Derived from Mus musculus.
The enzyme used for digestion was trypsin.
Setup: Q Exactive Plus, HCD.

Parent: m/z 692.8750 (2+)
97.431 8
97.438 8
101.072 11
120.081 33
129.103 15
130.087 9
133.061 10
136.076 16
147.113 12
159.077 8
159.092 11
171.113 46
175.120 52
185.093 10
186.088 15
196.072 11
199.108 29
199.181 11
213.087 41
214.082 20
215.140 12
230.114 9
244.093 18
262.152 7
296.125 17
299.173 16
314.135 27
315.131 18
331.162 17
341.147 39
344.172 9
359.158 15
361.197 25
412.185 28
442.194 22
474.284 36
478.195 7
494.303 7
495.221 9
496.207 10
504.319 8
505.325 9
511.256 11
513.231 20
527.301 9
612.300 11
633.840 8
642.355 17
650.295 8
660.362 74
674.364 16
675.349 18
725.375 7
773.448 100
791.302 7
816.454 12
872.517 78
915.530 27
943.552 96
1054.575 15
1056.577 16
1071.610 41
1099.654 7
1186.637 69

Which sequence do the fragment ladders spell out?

Taking the precursor at m/z 692.8750 with its charge of 2+, we get a neutral mass of 1383.735 Da.

We read the y series from the C-terminus, starting from water plus a proton (19.018):
y1 175.120: +156.102 = R
y2 361.197: +186.077 = W
y3 474.284: +113.087 = L/I
y4 660.362: +186.078 = W
y5 773.448: +113.086 = L/I
y6 872.517: +99.069 = V
y7 943.552: +71.035 = A
y8 1071.610: +128.058 = Q
y9 1186.637: +115.027 = D
What remains between the final y ion and the whole peptide (MH+)? 198.11 = a gap (could be P + T, in either order)

For the b series, read from the N-terminus and start from a proton (1.007):
b2 199.108: +198.101 = a gap (could be P + T, in either order)
b3 314.135: +115.027 = D
b4 442.194: +128.059 = Q
b5 513.231: +71.037 = A
b6 612.300: +99.069 = V

These steps get as far as <198.101>DQAVLWLWR, leaving the gaps open. Leu and Ile weigh the same, so both are written L.

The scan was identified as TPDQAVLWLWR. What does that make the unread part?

Gap 198.101 -> TP (198.100)
Whole peptide: calculated 1383.730 Da, measured 1383.735.

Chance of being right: 99%
Interpreted peaks:
m/z 773.448: y5
m/z 943.552: y7
m/z 872.517: y6
m/z 660.362: y4
m/z 1186.637: y9
m/z 175.120: y1
m/z 171.113: a2
m/z 213.087: int. PD
m/z 1071.610: y8
m/z 341.147: int. PDQ
m/z 474.284: y3
m/z 199.108: b2
m/z 412.185: int. PDQA
m/z 314.135: b3
m/z 361.197: y2
m/z 442.194: b4
m/z 513.231: b5
m/z 315.131: int. DQA
m/z 244.093: int. DQ
m/z 296.125: b3-H2O
m/z 642.355: y10++
m/z 299.173: int. QAV
m/z 1054.575: y8-NH3
m/z 159.092: imm. W
m/z 612.300: b6
m/z 511.256: int. PDQAV
m/z 101.072: imm. Q
m/z 496.207: b5-NH3
m/z 185.093: int. PD-CO
m/z 344.172: y2-NH3
m/z 495.221: b5-H2O
m/z 633.840: y10-NH3++